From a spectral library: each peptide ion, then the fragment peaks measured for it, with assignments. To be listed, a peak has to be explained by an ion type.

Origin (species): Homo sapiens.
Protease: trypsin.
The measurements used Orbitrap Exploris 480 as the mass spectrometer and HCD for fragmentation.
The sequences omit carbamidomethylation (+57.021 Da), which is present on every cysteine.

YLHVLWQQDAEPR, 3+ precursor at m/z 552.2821
1) 110.071 <54> = imm. H
2) 136.076 <36> = imm. Y
3) 159.091 <78> = imm. W
4) 175.119 <16> = y1
5) 249.159 <33> = a2
6) 255.145 <23> = y2-NH3
7) 272.172 <100> = y2
8) 349.166 <17> = y6-H2O²⁺
9) 401.215 <17> = y3
10) 406.722 <19> = b6²⁺
11) 414.214 <36> = b3
12) 472.250 <62> = y4
13) 513.279 <59> = b4
14) 587.280 <96> = y5
15) 626.362 <59> = b5
16) 698.307 <23> = y6-NH3
17) 715.334 <81> = y6
18) 812.445 <37> = b6
19) 826.367 <22> = y7-NH3
Conf.: high, 99%